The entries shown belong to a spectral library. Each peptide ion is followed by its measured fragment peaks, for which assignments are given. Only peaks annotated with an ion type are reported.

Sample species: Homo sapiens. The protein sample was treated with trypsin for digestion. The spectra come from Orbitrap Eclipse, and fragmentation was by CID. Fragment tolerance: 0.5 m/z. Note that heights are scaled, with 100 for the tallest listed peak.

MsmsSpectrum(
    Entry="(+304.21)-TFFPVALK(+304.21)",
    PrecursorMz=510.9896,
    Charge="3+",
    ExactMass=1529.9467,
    data={282.75: (3, "y2++"), 318.27: (5, "y3++"), 399.29: (24, "b4++"), 416.32: (18, "y5++"), 448.84: (43, "b5++"), 451.39: (83, "y1"), 452.43: (4, "y1 isotope"), 484.36: (100, "b6++"), 540.89: (46, "b7++"), 564.52: (35, "y2"), 635.56: (24, "y3"), 700.49: (21, "b3"), 701.31: (2, "b3 isotope"), 734.67: (2, "y4"), 896.66: (5, "b5"), 967.74: (10, "b6")}
)
Estimated confidence: secure